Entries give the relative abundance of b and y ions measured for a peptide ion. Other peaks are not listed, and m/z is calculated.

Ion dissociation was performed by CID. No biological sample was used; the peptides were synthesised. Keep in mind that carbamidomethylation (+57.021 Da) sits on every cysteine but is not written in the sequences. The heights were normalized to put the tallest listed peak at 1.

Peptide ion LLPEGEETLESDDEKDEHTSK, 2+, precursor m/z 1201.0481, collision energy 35
472.251 = 0.03 <y4>
601.294 = 0.07 <y5>
602.260 = 0.02 <y10^2+>
639.335 = 0.02 <b6>
716.321 = 0.05 <y6>
768.377 = 0.02 <b7>
844.416 = 0.04 <y7>
869.425 = 0.03 <b8>
881.884 = 0.01 <y15^2+>
946.406 = 0.01 <y16^2+>
965.426 = 0.03 <b17^2+>
973.458 = 0.14 <y8>
974.916 = 0.12 <y17^2+>
982.509 = 0.03 <b9>
1033.955 = 0.02 <b18^2+>
1039.438 = 0.02 <y18^2+>
1084.479 = 0.03 <b19^2+>
1087.964 = 1.00 <y19^2+>
1088.485 = 0.21 <y9>
1111.552 = 0.05 <b10>
1127.995 = 0.04 <b20^2+>
1144.506 = 0.02 <y20^2+>
1290.544 = 0.16 <y11>
1313.611 = 0.04 <b12>
1419.587 = 0.09 <y12>
1428.638 = 0.03 <b13>
1532.671 = 0.04 <y13>
1557.680 = 0.02 <b14>
1633.719 = 0.05 <y14>
1685.775 = 0.02 <b15>
1762.761 = 0.02 <y15>
1800.802 = 0.06 <b16>
1929.845 = 0.02 <b17>
1948.825 = 0.01 <y17>

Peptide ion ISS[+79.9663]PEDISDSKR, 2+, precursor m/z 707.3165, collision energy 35
303.214 = 0.01 <y2>
368.122 = 0.05 <b3>
390.246 = 0.16 <y3>
410.712 = 0.08 <y7^2+>
475.233 = 0.01 <y8^2+>
505.273 = 0.06 <y4>
523.759 = 1.00 <y9^2+>
592.305 = 0.16 <y5>
594.217 = 0.04 <b5>
607.258 = 0.15 <y10^2+>
650.774 = 0.08 <y11^2+>
820.416 = 0.15 <y7>
822.328 = 0.02 <b7>
1024.387 = 0.05 <b9>
1046.511 = 0.30 <y9>
1239.514 = 0.01 <b11>

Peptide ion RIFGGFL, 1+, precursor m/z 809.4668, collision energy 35
270.192 = 0.11 <b2>
279.170 = 0.09 <y2>
336.192 = 0.02 <y3>
393.213 = 0.03 <y4>
417.261 = 0.10 <b3>
474.282 = 0.21 <b4>
531.304 = 0.34 <b5>
540.282 = 0.14 <y5>
653.366 = 0.12 <y6>
678.372 = 1.00 <b6>

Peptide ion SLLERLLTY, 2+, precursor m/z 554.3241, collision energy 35
182.081 = 0.21 <y1>
201.123 = 0.09 <b2>
283.129 = 0.66 <y2>
314.207 = 0.04 <b3>
396.213 = 0.06 <y3>
397.724 = 0.01 <y6^2+>
413.263 = 0.02 <b7^2+>
443.250 = 0.03 <b4>
454.266 = 0.15 <y7^2+>
463.787 = 0.33 <b8^2+>
509.297 = 0.10 <y4>
510.808 = 0.01 <y8^2+>
599.351 = 0.06 <b5>
665.398 = 0.06 <y5>
712.435 = 0.14 <b6>
794.441 = 0.14 <y6>
825.519 = 1.00 <b7>
907.525 = 0.27 <y7>
926.567 = 0.42 <b8>

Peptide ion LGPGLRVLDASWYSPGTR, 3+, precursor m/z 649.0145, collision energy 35
215.624 = 0.01 <y4^2+>
259.140 = 0.01 <y5^2+>
333.188 = 0.03 <y3>
340.672 = 0.01 <y6^2+>
403.766 = 0.05 <b8^2+>
430.241 = 0.42 <y4>
433.711 = 0.12 <y7^2+>
438.271 = 0.02 <b5>
461.279 = 0.06 <b9^2+>
477.227 = 0.04 <y8^2+>
496.798 = 0.10 <b10^2+>
512.746 = 0.01 <y9^2+>
517.273 = 0.86 <y5>
540.314 = 0.18 <b11^2+>
570.259 = 0.02 <y10^2+>
594.372 = 0.03 <b6>
626.801 = 0.02 <y11^2+>
633.354 = 0.35 <b12^2+>
680.336 = 1.00 <y6>
693.441 = 0.05 <b7>
714.885 = 0.29 <b13^2+>
754.386 = 0.03 <y13^2+>
758.401 = 0.17 <b14^2+>
806.525 = 0.05 <b8>
835.438 = 0.01 <b16^2+>
839.439 = 0.03 <y15^2+>
866.416 = 0.20 <y7>
885.962 = 0.02 <b17^2+>
887.965 = 0.09 <y16^2+>
916.476 = 0.05 <y17^2+>
921.552 = 0.05 <b9>
953.448 = 0.07 <y8>
992.589 = 0.08 <b10>
1024.485 = 0.02 <y9>
1079.621 = 0.15 <b11>
1139.512 = 0.03 <y10>
1265.700 = 0.04 <b12>

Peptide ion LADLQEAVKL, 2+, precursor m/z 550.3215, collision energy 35
185.128 = 0.10 <b2>
260.197 = 0.23 <y2>
300.155 = 0.25 <b3>
359.265 = 0.02 <y3>
400.747 = 0.09 <y7^2+>
413.239 = 0.05 <b4>
430.302 = 0.38 <y4>
484.774 = 1.00 <b9^2+>
493.779 = 0.99 <y9^2+>
541.298 = 0.98 <b5>
559.345 = 0.05 <y5>
670.341 = 0.04 <b6>
687.404 = 0.01 <y6>
741.378 = 0.05 <b7>
800.488 = 0.21 <y7>
840.446 = 0.67 <b8>
915.515 = 0.09 <y8>
968.541 = 0.46 <b9>
986.552 = 0.09 <y9>

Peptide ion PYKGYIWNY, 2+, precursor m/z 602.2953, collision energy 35
182.081 = 0.08 <y1>
261.123 = 0.21 <b2>
296.124 = 0.40 <y2>
389.218 = 0.21 <b3>
446.240 = 0.06 <b4>
454.737 = 0.10 <b7^2+>
482.203 = 0.51 <y3>
511.758 = 1.00 <b8^2+>
553.769 = 0.02 <y8^2+>
595.287 = 0.12 <y4>
609.303 = 0.11 <b5>
722.387 = 0.88 <b6>
758.351 = 0.02 <y5>
815.372 = 0.08 <y6>
908.466 = 0.73 <b7>
943.467 = 0.30 <y7>
1022.509 = 0.16 <b8>
1106.531 = 0.08 <y8>

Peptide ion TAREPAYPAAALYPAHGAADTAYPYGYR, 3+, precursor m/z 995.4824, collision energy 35
329.193 = 0.02 <b3>
338.182 = 0.01 <y2>
395.204 = 0.02 <y3>
443.725 = 0.02 <b8^2+>
458.236 = 0.06 <b4>
479.243 = 0.06 <b9^2+>
514.762 = 0.19 <b10^2+>
550.280 = 0.44 <b11^2+>
555.289 = 0.01 <b5>
558.267 = 0.01 <y4>
588.770 = 0.02 <y10^2+>
606.822 = 0.21 <b12^2+>
624.288 = 0.02 <y11^2+>
626.326 = 0.07 <b6>
652.799 = 0.03 <y12^2+>
655.320 = 0.49 <y5>
688.354 = 0.11 <b13^2+>
721.328 = 0.50 <y13^2+>
736.880 = 0.02 <b14^2+>
756.847 = 0.02 <y14^2+>
772.399 = 0.02 <b15^2+>
789.389 = 0.32 <b7>
805.373 = 1.00 <y15^2+>
818.383 = 0.25 <y6>
840.928 = 0.32 <b16^2+>
869.439 = 0.26 <b17^2+>
886.905 = 0.38 <y16^2+>
889.420 = 0.16 <y7>
904.958 = 0.17 <b18^2+>
940.476 = 0.31 <b19^2+>
943.447 = 0.07 <y17^2+>
957.479 = 0.12 <b9>
978.966 = 0.04 <y18^2+>
990.468 = 0.09 <y8>
1014.484 = 0.03 <y19^2+>
1028.516 = 0.09 <b10>
1048.513 = 0.07 <b21^2+>
1050.003 = 0.04 <y20^2+>
1084.032 = 0.26 <b22^2+>
1098.529 = 0.21 <y21^2+>
1099.553 = 0.32 <b11>
1105.495 = 0.25 <y9>
1165.564 = 0.46 <b23^2+>
1176.532 = 0.29 <y10>
1180.061 = 0.03 <y22^2+>
1212.637 = 0.45 <b12>
1214.090 = 0.15 <b24^2+>
1215.579 = 0.04 <y23^2+>
1247.569 = 0.22 <y11>
1264.106 = 0.15 <y24^2+>
1295.622 = 0.04 <b25^2+>
1304.591 = 0.82 <y12>
1328.627 = 0.07 <y25^2+>
1375.700 = 0.90 <b13>
1405.664 = 0.05 <b27^2+>
1406.677 = 0.10 <y26^2+>
1441.650 = 0.16 <y13>
1442.196 = 0.14 <y27^2+>
1512.687 = 0.07 <y14>
1543.790 = 0.19 <b15>
1609.739 = 0.59 <y15>
1772.803 = 0.07 <y16>